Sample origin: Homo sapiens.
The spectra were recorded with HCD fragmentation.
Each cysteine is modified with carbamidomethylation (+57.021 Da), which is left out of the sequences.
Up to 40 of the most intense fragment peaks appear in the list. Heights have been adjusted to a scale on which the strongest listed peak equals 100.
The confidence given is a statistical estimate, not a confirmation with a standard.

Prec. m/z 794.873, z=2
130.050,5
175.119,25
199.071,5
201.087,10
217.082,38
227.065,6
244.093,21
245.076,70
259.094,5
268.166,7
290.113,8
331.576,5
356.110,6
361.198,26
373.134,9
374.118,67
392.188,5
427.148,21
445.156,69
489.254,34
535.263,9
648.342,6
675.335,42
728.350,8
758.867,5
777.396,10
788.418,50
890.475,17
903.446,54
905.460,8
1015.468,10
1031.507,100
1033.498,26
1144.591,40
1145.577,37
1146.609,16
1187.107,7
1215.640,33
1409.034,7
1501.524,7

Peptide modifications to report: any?
Yes, deamidation on Q2.

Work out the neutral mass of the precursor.
The m/z less the proton mass (1.00728), all multiplied by 2, is 1587.731 Da.

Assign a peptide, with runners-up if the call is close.
DQ(deam)EAIQDLWQWR (99%)

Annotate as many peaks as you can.
175.119 -> y1; 201.087 -> int(EA); 217.082 -> a2; 227.065 -> b2-H2O; 244.093 -> int(QD); 245.076 -> b2; 259.094 -> int(Q(deam)E); 356.110 -> b3-H2O; 361.198 -> y2; 374.118 -> b3; 427.148 -> b4-H2O; 445.156 -> b4; 489.254 -> y3; 675.335 -> y4; 728.350 -> y11-H2O++; 788.418 -> y5; 903.446 -> y6; 1031.507 -> y7; 1144.591 -> y8